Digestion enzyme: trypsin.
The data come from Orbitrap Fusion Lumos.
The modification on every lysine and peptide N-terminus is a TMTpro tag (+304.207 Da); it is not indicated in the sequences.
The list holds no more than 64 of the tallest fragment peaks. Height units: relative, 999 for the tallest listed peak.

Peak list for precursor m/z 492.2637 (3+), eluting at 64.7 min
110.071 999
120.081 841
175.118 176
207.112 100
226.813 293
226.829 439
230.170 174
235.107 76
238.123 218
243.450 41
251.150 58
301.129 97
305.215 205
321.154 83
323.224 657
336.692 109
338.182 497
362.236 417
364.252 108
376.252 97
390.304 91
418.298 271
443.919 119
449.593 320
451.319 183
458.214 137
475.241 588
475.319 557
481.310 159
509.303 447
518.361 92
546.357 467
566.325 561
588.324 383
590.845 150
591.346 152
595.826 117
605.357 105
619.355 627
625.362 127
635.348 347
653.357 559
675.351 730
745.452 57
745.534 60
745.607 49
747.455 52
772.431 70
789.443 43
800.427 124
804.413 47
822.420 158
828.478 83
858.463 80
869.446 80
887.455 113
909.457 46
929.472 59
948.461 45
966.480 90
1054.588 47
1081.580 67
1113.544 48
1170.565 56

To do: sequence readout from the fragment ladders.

The precursor has m/z 492.2637 and charge 3+, which gives a neutral mass of 1473.769 Da.

Start at 19.018 (water plus a proton) and follow the y series from the C-terminus:
y1 175.118: +156.100 = R
y2 338.182: +163.064 = Y
y3 475.241: +137.059 = H
y4 588.324: +113.083 = L/I
y5 675.351: +87.027 = S
y6 822.420: +147.069 = F
y7 909.457: +87.037 = S
y8 966.480: +57.023 = G
y9 1113.544: +147.064 = F
Last y ion to whole peptide (MH+): 361.23 = G with the terminal +304.21

From a start of one proton (1.007), the b ions read from the N-terminal end:
b1 362.236: +361.229 = G with the terminal +304.21
b2 509.303: +147.067 = F
b3 566.325: +57.022 = G
b4 653.357: +87.032 = S
b5 800.427: +147.070 = F
b6 887.455: +87.028 = S

The spectrum matches GFGSFSLHYR, whose calculated mass is 1473.769 Da. These steps cannot tell L from I.

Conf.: confident
Ion assignments:
ion	m/z
imm(H)	110.071
imm(F)	120.081
y5+	675.351
y3+	475.241
b3+	566.325
b4+	653.357
y2+	338.182
b2+	509.303
b1+	362.236
y4+	588.324
b4-H2O+	635.348
y3++	238.123
intact tag	305.215
y1+	175.118
a2+	481.310
y6+	822.420
y3-NH3+	458.214
a4+	625.362
b5+	800.427
b6+	887.455
int SF-CO	207.112
int HY	301.129
y8+	966.480
y2-NH3+	321.154
b6-H2O+	869.446
int SF	235.107
a5+	772.431
int LH	251.150
y9+	1113.544
y6-H2O+	804.413
y7+	909.457
y8-H2O+	948.461